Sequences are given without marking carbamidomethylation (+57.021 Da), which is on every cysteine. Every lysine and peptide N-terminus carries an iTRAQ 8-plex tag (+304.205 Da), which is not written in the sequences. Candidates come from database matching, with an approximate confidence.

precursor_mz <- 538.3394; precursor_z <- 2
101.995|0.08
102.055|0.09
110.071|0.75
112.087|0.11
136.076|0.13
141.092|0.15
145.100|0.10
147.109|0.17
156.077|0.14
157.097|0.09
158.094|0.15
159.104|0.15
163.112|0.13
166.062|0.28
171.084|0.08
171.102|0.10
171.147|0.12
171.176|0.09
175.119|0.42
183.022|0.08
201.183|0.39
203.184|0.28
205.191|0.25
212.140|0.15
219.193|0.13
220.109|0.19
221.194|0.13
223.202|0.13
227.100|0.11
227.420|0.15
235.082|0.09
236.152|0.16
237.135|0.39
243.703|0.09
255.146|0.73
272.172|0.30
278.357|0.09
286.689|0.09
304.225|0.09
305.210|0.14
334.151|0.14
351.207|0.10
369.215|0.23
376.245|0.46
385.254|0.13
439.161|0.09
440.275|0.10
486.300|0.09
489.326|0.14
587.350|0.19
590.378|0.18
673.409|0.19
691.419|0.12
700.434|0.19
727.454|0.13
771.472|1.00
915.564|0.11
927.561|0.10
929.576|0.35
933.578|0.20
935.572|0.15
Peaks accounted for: R-NH3 immonium = 112.087; y(1)-NH3 = 158.094; y(1) = 175.119; y(2)-NH3 = 255.146; y(2) = 272.172; intact tag = 305.210; b(1) = 376.245; y(3) = 385.254; y(4) = 486.300; b(2) = 489.326; y(5) = 587.350; b(3) = 590.378; b(4)-H2O = 673.409; b(4) = 691.419; y(6) = 700.434
Assignment: AITTLPR - 0.99
Mods: only the fixed ones; Precursor error: -5.7 ppm; Matched intensity: 30%; Backbone bonds with an ion: 6 of 6; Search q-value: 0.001; Measured neutral mass: 1074.664 Da

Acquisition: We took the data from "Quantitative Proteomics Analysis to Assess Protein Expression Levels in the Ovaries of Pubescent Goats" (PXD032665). Sample: Capra hircus. Protease for the digest: trypsin. Mass spectrometer: Q Exactive HF.